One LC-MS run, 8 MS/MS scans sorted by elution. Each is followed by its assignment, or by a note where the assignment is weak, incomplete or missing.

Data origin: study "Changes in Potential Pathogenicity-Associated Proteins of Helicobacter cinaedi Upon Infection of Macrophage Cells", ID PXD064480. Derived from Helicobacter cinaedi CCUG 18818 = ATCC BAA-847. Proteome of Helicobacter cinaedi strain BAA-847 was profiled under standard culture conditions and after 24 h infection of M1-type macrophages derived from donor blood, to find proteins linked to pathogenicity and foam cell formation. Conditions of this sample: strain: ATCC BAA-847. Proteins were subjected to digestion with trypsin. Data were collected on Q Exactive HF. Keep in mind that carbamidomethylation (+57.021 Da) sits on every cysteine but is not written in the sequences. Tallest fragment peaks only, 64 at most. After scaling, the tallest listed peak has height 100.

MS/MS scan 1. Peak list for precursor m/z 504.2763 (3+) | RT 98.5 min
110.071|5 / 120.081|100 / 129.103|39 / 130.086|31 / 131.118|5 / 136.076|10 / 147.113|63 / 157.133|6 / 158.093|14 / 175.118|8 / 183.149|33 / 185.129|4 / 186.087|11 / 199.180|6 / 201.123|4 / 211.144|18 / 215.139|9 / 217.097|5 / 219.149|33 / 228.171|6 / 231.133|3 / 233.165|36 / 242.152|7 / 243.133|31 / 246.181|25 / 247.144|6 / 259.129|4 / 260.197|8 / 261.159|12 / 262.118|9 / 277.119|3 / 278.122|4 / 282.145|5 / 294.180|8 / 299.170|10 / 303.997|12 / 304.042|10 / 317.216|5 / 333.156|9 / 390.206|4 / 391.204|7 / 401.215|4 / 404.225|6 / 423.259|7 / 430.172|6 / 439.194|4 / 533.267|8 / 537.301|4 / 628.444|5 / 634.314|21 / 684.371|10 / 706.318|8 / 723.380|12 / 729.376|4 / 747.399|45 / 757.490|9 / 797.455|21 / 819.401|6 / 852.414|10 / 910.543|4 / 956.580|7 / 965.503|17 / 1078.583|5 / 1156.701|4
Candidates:
1. VFNALLEHYYLK with an M+1 precursor [99%]
Modifications: none
Intensity explained: 43%
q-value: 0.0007
Protein match: ParB-like protein (HCBAA847_1390, A0AAI8MN72)
Residues whose order the peaks leave open: V1-F2, N3-A4, H8-Y9
Peak annotations:
mz,ion
120.081,F immonium
147.113,y1
129.103,y1-H2O
219.149,a2
130.086,y1-NH3
965.503,y7
723.380,y5
852.414,y6
136.076,Y immonium
299.170,internal NAL
333.156,internal FNA
260.197,y2
423.259,y3
430.172,internal EHY
247.144,b2
1078.583,y8
110.071,H immonium

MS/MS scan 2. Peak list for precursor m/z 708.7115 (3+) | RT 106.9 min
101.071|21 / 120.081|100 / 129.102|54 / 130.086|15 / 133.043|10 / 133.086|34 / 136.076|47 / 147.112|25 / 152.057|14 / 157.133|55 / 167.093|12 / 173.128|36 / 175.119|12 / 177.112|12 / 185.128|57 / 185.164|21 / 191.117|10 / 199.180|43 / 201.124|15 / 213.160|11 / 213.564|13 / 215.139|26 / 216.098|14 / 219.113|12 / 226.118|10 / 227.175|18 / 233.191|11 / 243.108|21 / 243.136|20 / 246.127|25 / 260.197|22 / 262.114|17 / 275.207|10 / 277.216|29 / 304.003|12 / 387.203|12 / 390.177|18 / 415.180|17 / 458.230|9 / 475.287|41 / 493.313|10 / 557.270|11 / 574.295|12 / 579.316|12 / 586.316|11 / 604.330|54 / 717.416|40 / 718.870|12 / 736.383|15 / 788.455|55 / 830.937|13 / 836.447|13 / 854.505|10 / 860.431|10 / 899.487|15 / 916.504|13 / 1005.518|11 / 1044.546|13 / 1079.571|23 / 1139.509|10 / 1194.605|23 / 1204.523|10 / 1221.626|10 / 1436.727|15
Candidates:
1. IAFNQINKDYQAIESQLK with an M+1 precursor [99%]
Modifications: none
Intensity explained: 64%
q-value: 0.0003
Protein match: Uncharacterized protein (HCBAA847_2126, A0AAI8QHS9)
Residues whose order the peaks leave open: F3-Q5, N7-K8, S15-Q16
Peak annotations:
mz,ion
120.081,F immonium
185.128,b2
157.133,a2
788.455,y7
129.102,y1-H2O
604.330,y5
136.076,Y immonium
475.287,y4
717.416,y6
215.139,internal IE-CO
147.112,y1
1079.571,y9
1194.605,y10
260.197,y2
243.108,internal NQ
101.071,Q immonium
243.136,internal IE
390.177,internal FNQ
899.487,y8-NH3
130.086,y1-NH3
1436.727,y12
216.098,internal SQ
1044.546,b9
916.504,y8
830.937,y14-NH3^2+
718.870,y12^2+
574.295,b5
219.113,internal AF
557.270,b5-NH3
1005.518,y17^2+
586.316,y5-H2O
191.117,internal AF-CO

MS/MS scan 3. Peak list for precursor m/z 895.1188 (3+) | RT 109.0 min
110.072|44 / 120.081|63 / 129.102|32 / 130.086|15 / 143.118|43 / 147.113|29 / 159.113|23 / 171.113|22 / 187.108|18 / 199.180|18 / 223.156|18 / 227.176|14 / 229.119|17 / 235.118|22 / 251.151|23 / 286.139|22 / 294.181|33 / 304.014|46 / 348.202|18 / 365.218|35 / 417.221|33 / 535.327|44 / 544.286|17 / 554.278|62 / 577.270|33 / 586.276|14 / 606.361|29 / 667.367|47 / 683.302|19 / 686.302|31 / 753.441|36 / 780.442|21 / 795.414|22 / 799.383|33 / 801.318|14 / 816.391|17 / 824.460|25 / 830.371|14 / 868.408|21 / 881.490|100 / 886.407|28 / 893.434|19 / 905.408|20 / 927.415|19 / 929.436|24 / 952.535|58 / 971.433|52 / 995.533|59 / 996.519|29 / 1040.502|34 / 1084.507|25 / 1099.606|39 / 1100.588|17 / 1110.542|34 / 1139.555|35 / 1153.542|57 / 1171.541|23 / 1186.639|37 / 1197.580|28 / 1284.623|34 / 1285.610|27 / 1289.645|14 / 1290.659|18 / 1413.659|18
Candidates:
1. IPHLESTDFVNNQSFATLLHNQR with an M+2 precursor [80%]
2. IPHLESTDFVN(+0.98)NQSFATLLHNQR with an M+1 precursor [10%]
3. IPHLESTDFVNN(+0.98)QSFATLLHNQR with an M+1 precursor [5%]
Either deamidation, or the instrument picked a heavier isotope.
Protein match: Glucose-6-phosphate isomerase (pgi, A0AAI8MNU8)
Peak annotations under the best match:
mz,ion
881.490,y7
120.081,F immonium
554.278,y4
952.535,y8
667.367,y5
110.072,H immonium
1099.606,y9
1186.639,y10
1139.555,b10
1284.623,y22^2+
1040.502,b9
417.221,y3
780.442,y6
893.434,b8
348.202,b3

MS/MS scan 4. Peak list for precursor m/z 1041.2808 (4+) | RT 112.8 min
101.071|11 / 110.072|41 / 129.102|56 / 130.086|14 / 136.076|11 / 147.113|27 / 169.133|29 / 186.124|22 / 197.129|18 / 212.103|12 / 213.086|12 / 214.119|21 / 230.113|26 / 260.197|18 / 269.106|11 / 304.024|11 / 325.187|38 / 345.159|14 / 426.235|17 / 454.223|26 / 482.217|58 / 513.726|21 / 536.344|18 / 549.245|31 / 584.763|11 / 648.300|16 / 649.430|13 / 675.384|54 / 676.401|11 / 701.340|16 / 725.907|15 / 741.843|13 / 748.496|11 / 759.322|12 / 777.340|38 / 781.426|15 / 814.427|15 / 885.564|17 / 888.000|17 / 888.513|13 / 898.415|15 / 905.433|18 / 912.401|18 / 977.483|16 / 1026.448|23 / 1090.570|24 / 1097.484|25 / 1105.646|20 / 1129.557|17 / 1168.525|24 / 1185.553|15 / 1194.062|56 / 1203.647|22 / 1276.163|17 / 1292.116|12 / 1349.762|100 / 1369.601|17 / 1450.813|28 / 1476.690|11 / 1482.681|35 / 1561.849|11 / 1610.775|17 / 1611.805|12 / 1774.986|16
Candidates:
1. NVMHPDFANAASNLKPGTYTQEPVQTPFGYHVIYLIK with an M+1 precursor [99%]
Modifications: none
Intensity explained: 83%
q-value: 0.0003
Residues whose order the peaks leave open: N1-V2, P5-A8, S12-N13, P16-E22, P23-V24, P27-F28, G29-Y30, Y34-L35
Peak annotations:
mz,ion
1349.762,y11
482.217,b4
129.102,y1-H2O
1194.062,b22^2+
675.384,y11^2+
110.072,H immonium
325.187,internal PVQ
1482.681,b14
549.245,b10^2+
169.133,internal PV-CO
1450.813,y12
147.113,y1
230.113,internal TQ
454.223,a4
1097.484,b10
1168.525,b11
1026.448,b9
186.124,a2
513.726,b9^2+
214.119,b2
1105.646,y9
260.197,y2
536.344,y4
912.401,b8
197.129,internal PV
1610.775,b15
885.564,y7
1276.163,y22^2+
1369.601,b13
888.000,y15^2+
426.235,internal PVQT
1774.986,y15
701.340,internal PFGYHV
648.300,internal PGTYTQ
781.426,y13-NH3^2+
725.907,y12^2+
1185.553,b22-NH3^2+
130.086,y1-NH3
345.159,b3
741.843,b14^2+
649.430,y5
212.103,internal TQ-H2O
1292.116,b24^2+
213.086,internal PD
584.763,b11^2+
101.071,Q immonium
136.076,Y immonium
1561.849,y13-NH3
269.106,internal MH
748.496,y6

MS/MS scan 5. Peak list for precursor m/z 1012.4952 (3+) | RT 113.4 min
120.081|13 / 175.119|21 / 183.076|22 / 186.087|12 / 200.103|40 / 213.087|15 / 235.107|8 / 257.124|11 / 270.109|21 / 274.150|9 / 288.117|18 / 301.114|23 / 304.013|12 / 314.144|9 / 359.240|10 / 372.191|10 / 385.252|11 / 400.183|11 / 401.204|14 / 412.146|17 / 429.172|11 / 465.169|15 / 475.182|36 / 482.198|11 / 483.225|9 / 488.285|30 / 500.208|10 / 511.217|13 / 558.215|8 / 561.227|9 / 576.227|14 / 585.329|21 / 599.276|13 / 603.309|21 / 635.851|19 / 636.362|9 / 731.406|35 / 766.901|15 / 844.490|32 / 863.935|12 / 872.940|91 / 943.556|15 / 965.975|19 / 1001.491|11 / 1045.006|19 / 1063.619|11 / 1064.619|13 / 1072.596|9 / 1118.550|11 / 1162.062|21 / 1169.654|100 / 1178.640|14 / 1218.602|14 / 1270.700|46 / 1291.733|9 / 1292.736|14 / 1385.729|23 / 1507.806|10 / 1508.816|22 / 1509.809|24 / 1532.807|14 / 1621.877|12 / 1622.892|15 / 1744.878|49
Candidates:
1. AQGQDVLSFSAGEPDFDTPEVIKDEAIR with an M+1 precursor [99%]
Modifications: none
Intensity explained: 74%
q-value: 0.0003
Protein match: Aminotransferase (aspC, A0AAI8QGV5)
Residues whose order the peaks leave open: A1-Q2, Q4-D5, G12-E13, P14-D15, A26-I27
Peak annotations:
mz,ion
1169.654,y10
872.940,y15^2+
1744.878,y15
1270.700,y11
200.103,b2
475.182,internal PDFD
731.406,y6
844.490,y7
488.285,y4
301.114,internal GQD
1385.729,y12
183.076,b2-NH3
175.119,y1
1162.062,y21^2+
603.309,y5
585.329,y10^2+
635.851,y11^2+
1045.006,y19^2+
965.975,y17^2+
766.901,y13^2+
213.087,internal PD
943.556,y8
1532.807,y13
576.227,internal PDFDT
1218.602,y22^2+
599.276,b6
120.081,F immonium
186.087,internal QG
863.935,y15-H2O^2+
1001.491,y18^2+
429.172,internal QGQD
1118.550,y20^2+
257.124,b3
400.183,internal GQDV
482.198,b5-H2O
359.240,y3
500.208,b5
1072.596,y9
314.144,internal QGQ
235.107,internal SF

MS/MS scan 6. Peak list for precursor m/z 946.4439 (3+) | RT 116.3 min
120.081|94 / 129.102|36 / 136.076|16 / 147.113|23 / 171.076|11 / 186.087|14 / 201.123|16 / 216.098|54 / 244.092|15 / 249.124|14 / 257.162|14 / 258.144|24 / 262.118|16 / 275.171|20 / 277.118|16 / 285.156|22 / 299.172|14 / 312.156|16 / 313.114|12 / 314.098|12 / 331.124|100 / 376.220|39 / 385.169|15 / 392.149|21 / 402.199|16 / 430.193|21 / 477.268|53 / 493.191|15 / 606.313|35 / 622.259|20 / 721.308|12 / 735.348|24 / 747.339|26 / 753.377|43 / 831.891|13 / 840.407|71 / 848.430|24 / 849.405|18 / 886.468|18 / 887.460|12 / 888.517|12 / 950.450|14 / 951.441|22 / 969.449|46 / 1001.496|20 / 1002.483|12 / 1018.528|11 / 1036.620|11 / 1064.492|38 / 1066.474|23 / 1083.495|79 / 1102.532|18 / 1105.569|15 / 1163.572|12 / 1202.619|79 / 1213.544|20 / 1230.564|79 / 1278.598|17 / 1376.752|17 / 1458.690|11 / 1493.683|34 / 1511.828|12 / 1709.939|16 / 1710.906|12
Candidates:
1. TNDVNTKIDTFEDIFNESFETTQK with an M+1 precursor [99%]
Modifications: none
Intensity explained: 68%
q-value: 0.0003
Protein match: Methyl-accepting chemotaxis protein (HCBAA847_1288, A0AAI8MNK5)
Residues whose order the peaks leave open: T1-N2, N5-I8, F11-E12
Peak annotations:
mz,ion
331.124,b3
120.081,F immonium
1083.495,y9
1230.564,y10
840.407,y7
216.098,b2
477.268,y4
969.449,y8
753.377,y6
376.220,y3
129.102,y1-H2O
606.313,y5
1493.683,b13
747.339,b13^2+
258.144,y2-NH3
147.113,y1
1066.474,y9-NH3
951.441,y8-H2O
430.193,b4
1001.496,b9
1213.544,y10-NH3
275.171,y2
886.468,b8
1102.532,b10
262.118,internal FN
277.118,internal FE
402.199,a4
493.191,internal DTFE
244.092,internal NE
257.162,y2-H2O
249.124,internal TF
313.114,b3-H2O
314.098,b3-NH3
1458.690,y12

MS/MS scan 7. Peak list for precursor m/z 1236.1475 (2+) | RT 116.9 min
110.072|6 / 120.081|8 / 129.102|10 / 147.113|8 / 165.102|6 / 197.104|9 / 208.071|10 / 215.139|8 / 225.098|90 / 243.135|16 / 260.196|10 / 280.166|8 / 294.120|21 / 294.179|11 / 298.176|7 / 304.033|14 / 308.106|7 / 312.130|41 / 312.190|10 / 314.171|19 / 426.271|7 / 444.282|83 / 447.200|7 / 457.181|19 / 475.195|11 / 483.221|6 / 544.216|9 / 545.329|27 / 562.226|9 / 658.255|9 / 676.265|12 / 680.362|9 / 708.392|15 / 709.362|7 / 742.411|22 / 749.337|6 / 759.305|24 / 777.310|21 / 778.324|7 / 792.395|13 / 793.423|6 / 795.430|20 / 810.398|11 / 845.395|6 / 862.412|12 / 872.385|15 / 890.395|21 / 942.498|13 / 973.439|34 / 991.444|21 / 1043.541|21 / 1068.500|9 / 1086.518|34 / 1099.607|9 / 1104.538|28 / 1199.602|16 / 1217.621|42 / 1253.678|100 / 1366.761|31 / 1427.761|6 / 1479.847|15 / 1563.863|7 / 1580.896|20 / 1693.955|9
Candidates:
1. SHSYSNTLTLLPITFSYTPSLK with an M+1 precursor [99%]
Modifications: none
Intensity explained: 83%
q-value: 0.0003
Residues whose order the peaks leave open: S1-H2, P12-I13, P19-S20
Peak annotations:
mz,ion
1253.678,y11
225.098,b2
444.282,y4
1217.621,b11
312.130,b3
1086.518,b10-H2O
973.439,b9-H2O
1366.761,y12
1104.538,b10
545.329,y5
759.305,b7-H2O
890.395,b8
1043.541,y9
991.444,b9
777.310,b7
294.120,b3-H2O
795.430,y7
1580.896,y14
457.181,b4-H2O
1199.602,b11-H2O
1479.847,y13
708.392,y6
872.385,b8-H2O
942.498,y8
676.265,b6
294.179,internal PIT-H2O
475.195,b4
260.196,y2
129.102,y1-H2O
312.190,internal PIT
562.226,b5
658.255,b6-H2O
544.216,b5-H2O
197.104,a2
1693.955,y15
147.113,y1
120.081,F immonium
280.166,internal PSL-H2O
215.139,internal TL
447.200,a4
298.176,internal PSL
426.271,y4-H2O
1563.863,y14-NH3
110.072,H immonium
1427.761,b13

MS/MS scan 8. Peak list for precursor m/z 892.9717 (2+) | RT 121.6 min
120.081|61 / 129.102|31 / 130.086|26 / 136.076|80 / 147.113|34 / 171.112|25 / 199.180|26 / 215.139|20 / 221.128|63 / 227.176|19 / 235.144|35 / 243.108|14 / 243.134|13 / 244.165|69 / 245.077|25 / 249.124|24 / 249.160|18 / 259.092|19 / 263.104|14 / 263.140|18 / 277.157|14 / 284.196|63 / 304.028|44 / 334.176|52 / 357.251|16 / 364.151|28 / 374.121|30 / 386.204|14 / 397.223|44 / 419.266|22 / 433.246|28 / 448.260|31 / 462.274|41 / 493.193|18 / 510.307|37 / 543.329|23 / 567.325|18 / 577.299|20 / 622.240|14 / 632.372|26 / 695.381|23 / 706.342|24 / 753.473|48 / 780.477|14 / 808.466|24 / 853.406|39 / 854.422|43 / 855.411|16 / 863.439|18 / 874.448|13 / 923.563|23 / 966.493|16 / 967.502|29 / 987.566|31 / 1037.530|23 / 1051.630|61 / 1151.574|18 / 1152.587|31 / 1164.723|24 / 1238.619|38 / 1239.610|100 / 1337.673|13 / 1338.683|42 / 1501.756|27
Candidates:
1. IGIYVSNALFEELGMK with an M+1 precursor [99%]
Modifications: none
Intensity explained: 36%
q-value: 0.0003
Protein match: NADH dehydrogenase subunit G (nuoG, A0AAI8MLV2)
Residues whose order the peaks leave open: I1-G2, V5-S6, L13-M15
Peak annotations:
mz,ion
136.076,Y immonium
284.196,b3
120.081,F immonium
334.176,internal GIY
1338.683,y12 isotope
853.406,y7
147.113,y1
1152.587,y10 isotope
129.102,y1-H2O
448.260,y4
967.502,y8 isotope
433.246,internal GIYV
130.086,y1-NH3
171.112,b2
706.342,y6
1037.530,y9
577.299,y5
1151.574,y10
966.493,y8
386.204,internal SNAL
1337.673,y12